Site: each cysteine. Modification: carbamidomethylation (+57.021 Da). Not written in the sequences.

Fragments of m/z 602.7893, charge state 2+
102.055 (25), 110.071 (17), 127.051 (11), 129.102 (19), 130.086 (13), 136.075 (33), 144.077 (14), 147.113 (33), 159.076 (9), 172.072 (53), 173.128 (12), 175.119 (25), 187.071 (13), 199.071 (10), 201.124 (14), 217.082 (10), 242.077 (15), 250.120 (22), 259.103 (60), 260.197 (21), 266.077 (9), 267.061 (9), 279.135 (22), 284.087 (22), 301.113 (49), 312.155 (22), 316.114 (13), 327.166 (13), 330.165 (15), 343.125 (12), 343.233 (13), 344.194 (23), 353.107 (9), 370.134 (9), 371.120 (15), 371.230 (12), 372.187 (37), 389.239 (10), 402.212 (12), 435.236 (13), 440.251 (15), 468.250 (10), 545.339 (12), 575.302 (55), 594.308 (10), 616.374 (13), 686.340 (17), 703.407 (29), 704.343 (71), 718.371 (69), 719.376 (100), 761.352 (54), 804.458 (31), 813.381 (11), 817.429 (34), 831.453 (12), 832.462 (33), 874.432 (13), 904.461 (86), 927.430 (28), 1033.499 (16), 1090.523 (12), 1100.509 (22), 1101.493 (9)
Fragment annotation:
y1: 147.113
y2: 260.197
y3: 389.239
y5: 575.302
y6: 704.343
y7: 817.429
y8: 904.461
y9: 1033.499
y10: 1090.523
b2: 172.072
b3: 301.113
y1-H2O: 129.102
y1-NH3: 130.086
y3-H2O: 371.230
y6-H2O: 686.340
b3-NH3: 284.087
b4-H2O: 370.134
b4-NH3: 371.120
a2: 144.077
int ESL-H2O: 312.155
int EGE: 316.114
int ESL: 330.165
Imm-E: 102.055
Best candidate: NGESLEGEEIK (0.99)
Mods: none | Chemical formula: C49H81N13O22 | Monoisotopic mass: 1203.5619 Da | Precursor error: +1.8 ppm | Explained intensity: 42% | Bonds covered: 9 of 10 | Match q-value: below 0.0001 | Precursor neutral mass: 1203.564 Da | Order not shown by the fragments: G7-E8

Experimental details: Proteolysis: trypsin. The fragments were produced by HCD.